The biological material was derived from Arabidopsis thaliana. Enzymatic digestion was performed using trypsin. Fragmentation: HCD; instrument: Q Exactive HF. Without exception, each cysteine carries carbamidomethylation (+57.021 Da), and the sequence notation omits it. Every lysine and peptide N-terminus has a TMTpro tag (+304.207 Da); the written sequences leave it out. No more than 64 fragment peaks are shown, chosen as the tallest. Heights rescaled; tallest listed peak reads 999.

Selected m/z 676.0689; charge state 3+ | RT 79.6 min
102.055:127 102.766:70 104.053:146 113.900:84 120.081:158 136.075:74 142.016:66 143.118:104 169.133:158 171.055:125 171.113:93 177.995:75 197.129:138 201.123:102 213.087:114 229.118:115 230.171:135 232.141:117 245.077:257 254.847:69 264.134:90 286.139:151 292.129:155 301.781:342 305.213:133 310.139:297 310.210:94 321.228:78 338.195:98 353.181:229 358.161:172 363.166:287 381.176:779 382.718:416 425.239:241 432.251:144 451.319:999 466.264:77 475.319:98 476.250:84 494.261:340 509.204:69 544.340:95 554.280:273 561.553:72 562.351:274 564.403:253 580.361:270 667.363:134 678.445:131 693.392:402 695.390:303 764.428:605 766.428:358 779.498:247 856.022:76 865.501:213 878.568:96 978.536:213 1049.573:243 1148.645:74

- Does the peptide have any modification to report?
  No, there is none to report.

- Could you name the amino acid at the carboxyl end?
  Lysine [K].

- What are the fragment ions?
  451.319: y(1) +K
564.403: y(2) +L
678.445: y(3) +N
779.498: y(4) +T
878.568: y(5) +V
475.319: b(2) +GI
562.351: b(3) +S
693.392: b(4) +M
764.428: b(5) +A
544.340: b(3)-H2O
286.139: int AVD
104.053: immonium M
305.213: intact tag

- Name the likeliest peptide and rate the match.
  GISMAVDAVVTNLK (prob. 99%)

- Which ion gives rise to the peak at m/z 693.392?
  That peak, m/z 693.392, is b(4): the first 4 residues (GISM), charge 1+.

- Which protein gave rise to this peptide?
  Chaperonin CPN60, mitochondrial (CPN60, P29197), residues 149 to 162; it is shared, with other genes numbering 1.

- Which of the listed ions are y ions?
  y1, y2, y3, y4 and y5.